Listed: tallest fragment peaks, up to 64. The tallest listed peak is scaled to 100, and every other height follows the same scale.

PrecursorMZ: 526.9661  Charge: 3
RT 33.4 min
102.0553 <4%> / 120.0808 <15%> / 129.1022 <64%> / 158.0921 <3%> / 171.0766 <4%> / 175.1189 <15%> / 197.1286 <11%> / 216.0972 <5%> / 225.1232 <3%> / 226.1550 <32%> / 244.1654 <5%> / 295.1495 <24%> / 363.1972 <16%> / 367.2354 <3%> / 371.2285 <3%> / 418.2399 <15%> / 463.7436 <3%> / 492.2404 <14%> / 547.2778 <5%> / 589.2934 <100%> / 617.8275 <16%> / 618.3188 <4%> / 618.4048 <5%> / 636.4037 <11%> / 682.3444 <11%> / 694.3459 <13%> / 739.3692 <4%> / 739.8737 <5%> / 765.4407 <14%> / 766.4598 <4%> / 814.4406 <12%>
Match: (-17.03)-QLGLKLEPKPESTR
Match confidence: 99%
PTMs: cyclisation to pyroglutamate on the N-terminus; Formula: C70H119N19O22; Theoretical neutral mass: 1577.8777 Da; Matched intensity: 56%; Cleavages seen: 7 of 13; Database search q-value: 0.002; From protein: Uncharacterized protein (AFUB_097500, B0YE15); Protein positions: 180-193; Stretches of unproven order: Q1-L2, G3-L6, P8-K9, S12-T13
Peak identities:
- y1 +R, 175.1189
- y3 +ST, 363.1972
- y4 +E, 492.2404
- y5 +P, 589.2934
- y5^2, 295.1495
- y7 +PK, 814.4406
- b2 +(-17.03)-QL, 225.1232
- b6, 636.4037
- y1-NH3, 158.0921
- a2, 197.1286
- internal-PK, 226.1550
- internal-KLE, 371.2285
- imm. E, 102.0553

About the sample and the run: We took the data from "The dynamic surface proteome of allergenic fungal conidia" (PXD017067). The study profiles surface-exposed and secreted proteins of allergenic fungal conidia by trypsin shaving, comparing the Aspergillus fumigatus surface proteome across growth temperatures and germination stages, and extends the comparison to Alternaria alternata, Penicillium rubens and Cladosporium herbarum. The protein sample was treated with trypsin for digestion. Note that the instrument was Q Exactive.